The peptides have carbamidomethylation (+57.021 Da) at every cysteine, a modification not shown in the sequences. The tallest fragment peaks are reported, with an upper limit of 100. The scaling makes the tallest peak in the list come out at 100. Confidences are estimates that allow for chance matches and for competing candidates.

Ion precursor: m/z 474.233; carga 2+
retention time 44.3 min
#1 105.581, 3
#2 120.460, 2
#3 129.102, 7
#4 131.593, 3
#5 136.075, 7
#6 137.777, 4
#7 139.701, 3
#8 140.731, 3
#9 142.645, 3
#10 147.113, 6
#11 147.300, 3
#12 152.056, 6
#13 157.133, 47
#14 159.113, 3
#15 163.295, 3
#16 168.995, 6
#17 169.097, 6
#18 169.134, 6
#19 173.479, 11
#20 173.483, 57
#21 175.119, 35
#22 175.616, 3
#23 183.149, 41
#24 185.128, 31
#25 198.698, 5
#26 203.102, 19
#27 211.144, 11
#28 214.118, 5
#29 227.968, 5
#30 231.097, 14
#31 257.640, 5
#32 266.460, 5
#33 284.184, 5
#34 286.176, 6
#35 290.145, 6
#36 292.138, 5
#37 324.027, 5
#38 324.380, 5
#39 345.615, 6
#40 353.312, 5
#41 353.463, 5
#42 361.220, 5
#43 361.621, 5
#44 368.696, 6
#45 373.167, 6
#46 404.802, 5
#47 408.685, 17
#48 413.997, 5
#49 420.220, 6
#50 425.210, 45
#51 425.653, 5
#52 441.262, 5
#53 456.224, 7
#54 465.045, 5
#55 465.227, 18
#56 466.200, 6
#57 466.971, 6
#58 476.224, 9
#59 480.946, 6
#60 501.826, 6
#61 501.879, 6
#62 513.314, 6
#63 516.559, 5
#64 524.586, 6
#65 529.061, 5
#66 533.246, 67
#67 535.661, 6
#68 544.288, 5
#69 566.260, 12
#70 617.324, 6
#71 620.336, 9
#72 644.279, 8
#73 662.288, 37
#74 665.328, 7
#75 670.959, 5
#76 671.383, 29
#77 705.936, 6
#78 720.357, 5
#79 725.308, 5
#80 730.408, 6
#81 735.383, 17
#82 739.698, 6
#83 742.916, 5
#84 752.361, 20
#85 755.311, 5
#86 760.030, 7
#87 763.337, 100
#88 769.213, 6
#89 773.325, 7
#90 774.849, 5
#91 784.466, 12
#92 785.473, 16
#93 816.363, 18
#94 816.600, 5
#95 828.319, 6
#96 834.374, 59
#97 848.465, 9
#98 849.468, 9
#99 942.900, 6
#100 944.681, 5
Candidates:
- IATEGWDR, 0.99
Chemical formula: C41H62N12O14
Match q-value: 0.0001
Taxon: Chlamydomonas reinhardtii
Peak labels:
y6	763.34
y4	533.25
y7	834.37
a2	157.13
y5	662.29
y1	175.12
b2	185.13
int. TE-CO	203.10
p-H2O++	465.23
y7-H2O	816.36
y7-H2O++	408.69
int. TE	231.10
y3	476.22
y5-H2O	644.28
y6-H2O++	373.17
b3	286.18
y2	290.15

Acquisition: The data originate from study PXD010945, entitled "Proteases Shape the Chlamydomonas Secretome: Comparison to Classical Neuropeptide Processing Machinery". The sample was obtained from Chlamydomonas reinhardtii. Experimental condition: material: soluble secretome of mating gametes; extract: SDS-PAGE gel slice, tryptic digest. Proteolysis was carried out with trypsin. Acquisition details: instrument Orbitrap Fusion, fragmentation HCD.